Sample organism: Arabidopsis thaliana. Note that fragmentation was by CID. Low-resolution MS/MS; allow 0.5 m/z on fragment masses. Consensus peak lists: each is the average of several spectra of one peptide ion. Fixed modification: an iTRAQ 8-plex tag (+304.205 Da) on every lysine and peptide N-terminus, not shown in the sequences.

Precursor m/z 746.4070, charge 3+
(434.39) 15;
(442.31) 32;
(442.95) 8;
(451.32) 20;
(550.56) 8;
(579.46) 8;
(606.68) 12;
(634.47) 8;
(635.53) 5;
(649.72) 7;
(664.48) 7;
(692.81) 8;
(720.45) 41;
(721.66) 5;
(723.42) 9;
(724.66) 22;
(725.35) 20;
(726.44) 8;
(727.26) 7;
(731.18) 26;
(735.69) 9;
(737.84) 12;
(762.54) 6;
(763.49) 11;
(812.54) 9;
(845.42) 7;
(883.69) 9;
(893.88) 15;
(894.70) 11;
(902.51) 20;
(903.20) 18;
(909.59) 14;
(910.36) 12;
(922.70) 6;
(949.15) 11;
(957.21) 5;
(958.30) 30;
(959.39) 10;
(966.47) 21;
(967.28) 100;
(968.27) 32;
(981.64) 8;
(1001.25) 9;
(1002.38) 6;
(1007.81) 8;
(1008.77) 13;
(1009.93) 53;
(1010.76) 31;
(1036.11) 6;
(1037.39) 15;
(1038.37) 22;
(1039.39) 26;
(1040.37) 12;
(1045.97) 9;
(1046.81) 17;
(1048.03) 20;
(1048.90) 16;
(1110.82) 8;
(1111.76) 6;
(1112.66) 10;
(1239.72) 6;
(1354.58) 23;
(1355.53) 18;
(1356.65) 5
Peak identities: 451.32 [y1], 883.69 [y2], 442.31 [y2(2+)], 664.48 [y6(2+)], 737.84 [y7(2+)], 902.51 [y10(2+)], 634.47 [b3], 763.49 [b4], 1354.58 [b9], 434.39 [b1 or y1-NH3], 1355.53 [b9 13C]
Assignment: EAEEFAEEDKK - 99%
Mods: only the fixed ones | Chemical formula: C77[13C]21H157N22[15N]3O33 | Theoretical neutral mass: 2236.1991 Da | Intensity explained: 18% | Bonds covered: 6 of 10